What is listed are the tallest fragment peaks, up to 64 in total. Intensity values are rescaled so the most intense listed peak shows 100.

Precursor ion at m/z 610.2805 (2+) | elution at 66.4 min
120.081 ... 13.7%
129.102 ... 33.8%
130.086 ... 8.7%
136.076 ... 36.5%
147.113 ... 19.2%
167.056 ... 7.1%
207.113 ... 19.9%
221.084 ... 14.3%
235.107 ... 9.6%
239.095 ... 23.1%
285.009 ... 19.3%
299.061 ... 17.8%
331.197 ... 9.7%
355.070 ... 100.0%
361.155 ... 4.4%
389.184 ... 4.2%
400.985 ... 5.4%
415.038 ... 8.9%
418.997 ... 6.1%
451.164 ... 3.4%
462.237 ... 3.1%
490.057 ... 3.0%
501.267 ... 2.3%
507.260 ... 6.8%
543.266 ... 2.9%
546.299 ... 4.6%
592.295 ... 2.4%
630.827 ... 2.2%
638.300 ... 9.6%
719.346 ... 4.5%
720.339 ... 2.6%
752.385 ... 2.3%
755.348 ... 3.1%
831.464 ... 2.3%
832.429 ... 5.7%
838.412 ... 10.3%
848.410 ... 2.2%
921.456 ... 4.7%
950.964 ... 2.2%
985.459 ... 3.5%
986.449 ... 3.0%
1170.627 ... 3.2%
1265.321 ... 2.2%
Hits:
1. AYM[Oxidation]SIMTQMK [secure, 99%]
Calculated monoisotopic mass: 1218.5447 Da | Precursor mass error: +1.4 ppm | Backbone bonds with an ion: 5 of 9 | Source protein: NFX1-type zinc finger-containing protein 1 (ZNFX1, Q9P2E3) | Position in protein: 714-723 | Observed mass: 1218.546 Da | Order taken from the database: A1-Y2, S4-I5, T7-M9
Annotation: 129.102 (y1-H2O) | 130.086 (y1-NH3) | 136.076 (imm. Y) | 147.113 (y1) | 207.113 (a2) | 235.107 (b2) | 361.155 (internal MTQ) | 389.184 (y3-NH3) | 451.164 (b4-H2O) | 507.260 (y4) | 638.300 (y5) | 838.412 (y7) | 921.456 (y8-CH4SO) | 985.459 (y8)

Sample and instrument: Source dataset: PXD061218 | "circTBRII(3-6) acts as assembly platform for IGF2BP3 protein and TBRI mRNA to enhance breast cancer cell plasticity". Source organism: Homo sapiens. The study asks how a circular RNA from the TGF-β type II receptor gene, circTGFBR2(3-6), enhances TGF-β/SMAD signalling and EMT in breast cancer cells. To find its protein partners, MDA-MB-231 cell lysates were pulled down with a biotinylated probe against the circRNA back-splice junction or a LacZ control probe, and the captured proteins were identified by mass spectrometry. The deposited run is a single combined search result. Sample conditions: strain: MDA-MB-231; material: cell lysate; extract: RNA pull-down with biotinylated antisense probe, on-bead tryptic digest. The peptides come from proteins digested with trypsin. Instrument: Orbitrap Exploris 480; fragmentation: HCD.